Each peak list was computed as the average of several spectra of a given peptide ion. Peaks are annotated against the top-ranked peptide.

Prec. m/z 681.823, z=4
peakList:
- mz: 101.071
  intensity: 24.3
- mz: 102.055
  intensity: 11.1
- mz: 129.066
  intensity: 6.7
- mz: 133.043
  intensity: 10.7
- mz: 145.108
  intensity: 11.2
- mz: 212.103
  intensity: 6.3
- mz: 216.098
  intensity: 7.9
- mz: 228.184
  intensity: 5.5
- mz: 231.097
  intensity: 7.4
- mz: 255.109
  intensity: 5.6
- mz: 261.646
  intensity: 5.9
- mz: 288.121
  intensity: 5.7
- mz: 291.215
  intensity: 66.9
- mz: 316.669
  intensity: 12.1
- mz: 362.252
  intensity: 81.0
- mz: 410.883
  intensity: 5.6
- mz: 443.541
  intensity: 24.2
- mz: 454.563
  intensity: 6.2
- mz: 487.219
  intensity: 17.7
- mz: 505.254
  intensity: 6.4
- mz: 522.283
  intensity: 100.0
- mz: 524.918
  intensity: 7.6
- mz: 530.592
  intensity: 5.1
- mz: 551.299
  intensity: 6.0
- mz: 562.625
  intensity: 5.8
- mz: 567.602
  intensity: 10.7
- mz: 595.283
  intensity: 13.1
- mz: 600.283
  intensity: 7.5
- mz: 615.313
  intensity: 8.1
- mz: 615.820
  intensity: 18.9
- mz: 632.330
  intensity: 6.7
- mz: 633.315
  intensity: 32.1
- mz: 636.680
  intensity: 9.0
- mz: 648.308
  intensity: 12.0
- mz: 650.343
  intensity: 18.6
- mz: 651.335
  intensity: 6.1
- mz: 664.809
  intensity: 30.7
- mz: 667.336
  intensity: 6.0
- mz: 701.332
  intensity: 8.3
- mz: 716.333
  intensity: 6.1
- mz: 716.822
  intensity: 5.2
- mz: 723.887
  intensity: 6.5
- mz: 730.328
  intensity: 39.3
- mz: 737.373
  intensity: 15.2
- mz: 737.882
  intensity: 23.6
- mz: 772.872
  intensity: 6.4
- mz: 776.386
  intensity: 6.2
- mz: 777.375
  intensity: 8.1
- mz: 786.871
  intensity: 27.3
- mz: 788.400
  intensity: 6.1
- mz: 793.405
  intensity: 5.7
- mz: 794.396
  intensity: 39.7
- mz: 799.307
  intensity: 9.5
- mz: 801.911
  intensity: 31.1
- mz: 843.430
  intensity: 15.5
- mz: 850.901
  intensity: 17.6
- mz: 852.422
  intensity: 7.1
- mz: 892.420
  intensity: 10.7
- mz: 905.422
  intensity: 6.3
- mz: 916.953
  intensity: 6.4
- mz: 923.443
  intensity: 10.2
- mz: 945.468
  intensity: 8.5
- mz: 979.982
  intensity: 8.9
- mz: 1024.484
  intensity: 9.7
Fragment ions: 291.215 = y1; 362.252 = y2; 522.283 = y3; 261.646 = y3(2+); 650.343 = y4; 737.373 = y5; 794.396 = y6; 923.443 = y7; 1024.484 = y8; 633.315 = y10(2+); 799.307 = b5; 600.283 = b7(2+); 664.809 = b8(2+); 443.541 = b8(3+); 730.328 = b9(2+); 487.219 = b9(3+); 786.871 = b10(2+); 524.918 = b10(3+); 850.901 = b11(2+); 567.602 = b11(3+); 505.254 = y3-17; 632.330 = y4-18; 776.386 = y6-18; 777.375 = y6-17; 905.422 = y7-18; 701.332 = b5-98; 551.299 = b7-98(2+); 615.820 = b8-98(2+); 737.882 = b10-98(2+); 801.911 = b11-98(2+); 892.420 = b12-18(2+); 916.953 = b13-98(2+); 945.468 = b14-98(2+); 216.098 = internal SQ; 231.097 = internal TE; 288.121 = internal TEG; 101.071 = imm(Q); 102.055 = imm(E); 133.043 = imm(C(cam)); 145.108 = intact tag; 651.335 = y4 isotope
Peptide call: [iTRAQ4plex]-RSS[Phospho]EDK[iTRAQ4plex]QEMLQTEGSQC[Carbamidomethyl]AK[iTRAQ4plex] - 55%; alternatively [iTRAQ4plex]-RS[Phospho]SEDK[iTRAQ4plex]QEMLQTEGSQC[Carbamidomethyl]AK[iTRAQ4plex] - 45%
Protein: V-type proton ATPase subunit H (Atp6v1h, Q8BVE3)
Residues: 57-75
Organism: Mus musculus

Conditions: The sample was sourced from Mus musculus. Fragmentation was carried out by HCD.